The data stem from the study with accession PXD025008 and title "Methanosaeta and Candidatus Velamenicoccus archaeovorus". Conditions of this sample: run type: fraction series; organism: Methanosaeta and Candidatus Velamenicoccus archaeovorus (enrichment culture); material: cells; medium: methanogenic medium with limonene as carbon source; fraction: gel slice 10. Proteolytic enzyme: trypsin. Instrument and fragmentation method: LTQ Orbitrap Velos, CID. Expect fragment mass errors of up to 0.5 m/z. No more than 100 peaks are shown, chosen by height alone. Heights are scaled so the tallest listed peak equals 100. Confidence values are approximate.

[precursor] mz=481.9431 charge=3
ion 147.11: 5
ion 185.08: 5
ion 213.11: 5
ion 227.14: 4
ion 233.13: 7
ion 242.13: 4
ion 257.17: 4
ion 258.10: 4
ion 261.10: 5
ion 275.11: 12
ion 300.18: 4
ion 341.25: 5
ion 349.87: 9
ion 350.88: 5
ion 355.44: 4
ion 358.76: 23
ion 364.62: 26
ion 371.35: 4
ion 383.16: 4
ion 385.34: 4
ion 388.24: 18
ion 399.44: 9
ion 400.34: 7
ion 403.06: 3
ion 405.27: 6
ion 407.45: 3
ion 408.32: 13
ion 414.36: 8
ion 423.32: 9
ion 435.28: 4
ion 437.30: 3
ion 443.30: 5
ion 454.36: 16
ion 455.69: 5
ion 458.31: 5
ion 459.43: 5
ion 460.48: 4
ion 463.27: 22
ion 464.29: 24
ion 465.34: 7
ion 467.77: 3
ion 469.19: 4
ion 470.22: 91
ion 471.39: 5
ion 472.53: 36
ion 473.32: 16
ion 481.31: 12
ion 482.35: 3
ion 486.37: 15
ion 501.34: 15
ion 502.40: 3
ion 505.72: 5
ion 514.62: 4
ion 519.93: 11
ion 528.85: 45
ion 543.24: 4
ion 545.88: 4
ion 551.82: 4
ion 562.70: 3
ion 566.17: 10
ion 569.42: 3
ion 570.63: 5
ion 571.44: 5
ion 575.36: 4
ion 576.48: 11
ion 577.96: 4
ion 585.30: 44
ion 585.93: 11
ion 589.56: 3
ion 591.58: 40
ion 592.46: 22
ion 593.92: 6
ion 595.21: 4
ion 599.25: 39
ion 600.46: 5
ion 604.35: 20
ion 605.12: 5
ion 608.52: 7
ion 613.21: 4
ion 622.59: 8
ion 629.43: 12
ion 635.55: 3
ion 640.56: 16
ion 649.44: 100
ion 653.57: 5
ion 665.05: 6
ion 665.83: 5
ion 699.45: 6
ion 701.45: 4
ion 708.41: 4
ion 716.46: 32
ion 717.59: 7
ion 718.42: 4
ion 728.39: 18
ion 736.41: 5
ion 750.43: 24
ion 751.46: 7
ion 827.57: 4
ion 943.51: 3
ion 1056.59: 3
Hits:
1) RITDLESQLLQK, probability 99%
Monoisotopic mass: 1442.8093 Da
Share of listed intensity explained: 51%
Backbone bonds with an ion: 8 of 11
Assignments:
y1 +K 147.11
y2 +Q 275.11
y3 +L 388.24
y4 +L 501.34
y5 +Q 629.43
y6 +S 716.46
y6²⁺ 358.76
y7²⁺ +E 423.32
b4 486.37
b5 +L 599.25
b6 +E 728.39
b6²⁺ 364.62
b7²⁺ +S 408.32
b8 +Q 943.51
b8²⁺ 472.53
b9 +L 1056.59
b9²⁺ 528.85
b10²⁺ +L 585.30
b11²⁺ +Q 649.44
y2-H2O 257.17
y2-NH3 258.10
y6-H2O²⁺ 349.87
y7-H2O²⁺ 414.36
b4-NH3 469.19
b7-H2O²⁺ 399.44
b8-H2O²⁺ 463.27
b9-H2O²⁺ 519.93
b10-H2O²⁺ 576.48
b11-H2O²⁺ 640.56
y4+i 502.40
y6+i 717.59